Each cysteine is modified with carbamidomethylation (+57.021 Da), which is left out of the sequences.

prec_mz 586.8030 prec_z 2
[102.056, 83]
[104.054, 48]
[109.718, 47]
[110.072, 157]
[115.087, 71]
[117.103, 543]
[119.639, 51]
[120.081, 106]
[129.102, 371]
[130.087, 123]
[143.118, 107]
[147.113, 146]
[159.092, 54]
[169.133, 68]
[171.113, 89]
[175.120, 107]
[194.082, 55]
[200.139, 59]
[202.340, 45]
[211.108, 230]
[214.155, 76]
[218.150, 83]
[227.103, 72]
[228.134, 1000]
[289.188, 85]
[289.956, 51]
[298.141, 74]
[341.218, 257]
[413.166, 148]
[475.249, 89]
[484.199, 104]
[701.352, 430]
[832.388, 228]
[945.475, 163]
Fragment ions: y1+ at 147.113, y2+ at 218.150, y3+ at 289.188, y5+ at 475.249, y7+ at 701.352, y8+ at 832.388, y9+ at 945.475, b2+ at 228.134, b3+ at 341.218, y1-H2O+ at 129.102, y1-NH3+ at 130.087, b2-NH3+ at 211.108, a2+ at 200.139, internal-PE at 227.103, internal-PEA at 298.141, internal-PEAD at 413.166, imm. E at 102.056, imm. M at 104.054
Leading candidate: VQIMPEADAAK (confidence 99%)
Error: +0.6 ppm
Explained intensity: 68%
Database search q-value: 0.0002
Order not fixed by the main ion series: V1-Q2, P5-E6, A7-D8

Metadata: The sample material stems from Cupriavidus necator H16. Sample conditions: strain: Re2058/pCB113 (derived from H16); material: promoter pull-down eluate from crude protein extract; medium: mineral salts medium with canola oil and urea; treatment: promoter DNA pull-down. The proteins underwent trypsin digestion. For these measurements the instrument was Q Exactive HF. Note that fragments of known charge are reported as if singly charged.